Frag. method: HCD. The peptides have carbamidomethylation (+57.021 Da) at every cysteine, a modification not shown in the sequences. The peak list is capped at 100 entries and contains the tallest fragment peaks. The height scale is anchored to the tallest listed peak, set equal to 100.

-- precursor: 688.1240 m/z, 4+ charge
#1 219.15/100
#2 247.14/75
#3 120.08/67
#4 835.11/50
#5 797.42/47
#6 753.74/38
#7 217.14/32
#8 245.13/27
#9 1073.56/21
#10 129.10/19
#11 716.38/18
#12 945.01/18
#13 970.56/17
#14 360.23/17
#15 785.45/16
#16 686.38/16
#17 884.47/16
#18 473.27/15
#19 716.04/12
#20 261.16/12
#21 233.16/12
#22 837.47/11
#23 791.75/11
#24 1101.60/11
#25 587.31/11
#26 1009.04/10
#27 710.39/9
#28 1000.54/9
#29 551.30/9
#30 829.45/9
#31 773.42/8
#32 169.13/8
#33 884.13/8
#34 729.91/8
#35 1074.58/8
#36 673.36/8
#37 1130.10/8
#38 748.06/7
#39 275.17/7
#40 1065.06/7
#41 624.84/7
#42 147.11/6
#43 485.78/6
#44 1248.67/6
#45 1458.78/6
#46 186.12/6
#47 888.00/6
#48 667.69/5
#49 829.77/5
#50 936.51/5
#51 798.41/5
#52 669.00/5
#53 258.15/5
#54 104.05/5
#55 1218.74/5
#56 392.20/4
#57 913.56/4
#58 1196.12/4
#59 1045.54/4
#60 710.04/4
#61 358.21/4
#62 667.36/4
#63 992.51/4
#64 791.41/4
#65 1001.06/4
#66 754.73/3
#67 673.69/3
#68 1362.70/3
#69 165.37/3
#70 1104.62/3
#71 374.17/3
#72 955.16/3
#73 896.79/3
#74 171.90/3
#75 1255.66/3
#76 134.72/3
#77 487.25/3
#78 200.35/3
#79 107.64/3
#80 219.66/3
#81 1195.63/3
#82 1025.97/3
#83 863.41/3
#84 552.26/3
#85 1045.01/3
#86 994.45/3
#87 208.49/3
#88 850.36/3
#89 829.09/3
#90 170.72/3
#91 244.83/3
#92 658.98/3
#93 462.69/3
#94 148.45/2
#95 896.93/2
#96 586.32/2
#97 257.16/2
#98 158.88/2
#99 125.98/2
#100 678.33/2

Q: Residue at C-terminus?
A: Lysine [K].

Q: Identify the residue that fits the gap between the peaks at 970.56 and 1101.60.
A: Gap 131.04: methionine (M), residue mass 131.04.

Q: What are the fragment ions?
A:
147.11: y(1) +K
275.17: y(2) +Q
473.27: y(4) +PT
587.31: y(5) +N
686.38: y(6) +V
785.45: y(7) +V
913.56: y(8) +K
970.56: y(9) +G
485.78: y(9)++
1101.60: y(10) +M
551.30: y(10)++
1248.67: y(11) +F
624.84: y(11)++
729.91: y(13)++ +PL
773.42: y(14)++ +S
837.47: y(15)++ +K
888.00: y(16)++ +T
945.01: y(17)++ +N
1009.04: y(18)++ +Q
1073.56: y(19)++ +E
716.04: y(19)+++
1130.10: y(20)++ +I
753.74: y(20)+++
1195.63: y(21)++ +M
797.42: y(21)+++
835.11: y(22)+++ +L
884.13: y(23)+++ +F
247.14: b(2) +VF
360.23: b(3) +L
129.10: y(1)-H2O
258.15: y(2)-NH3
358.21: y(3)-H2O
936.51: y(17)-NH3++
1000.54: y(18)-NH3++
1065.06: y(19)-NH3++
219.15: a(2)
186.12: internal GK
217.14: internal LM-CO
233.16: internal FL-CO
245.13: internal LM
261.16: internal FL
374.17: internal MIE
392.20: internal FLM
104.05: M immonium
120.08: F immonium
716.38: y(19)+++ 13C
884.47: y(23)+++ 13C

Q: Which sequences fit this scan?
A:
1. VFLMIEQNTKSPLFMGKVVNPTQK, 99%

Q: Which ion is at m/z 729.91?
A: m/z 729.91 corresponds to y(13)++, i.e. the last 13 residues (PLFMGKVVNPTQK), charge 2+.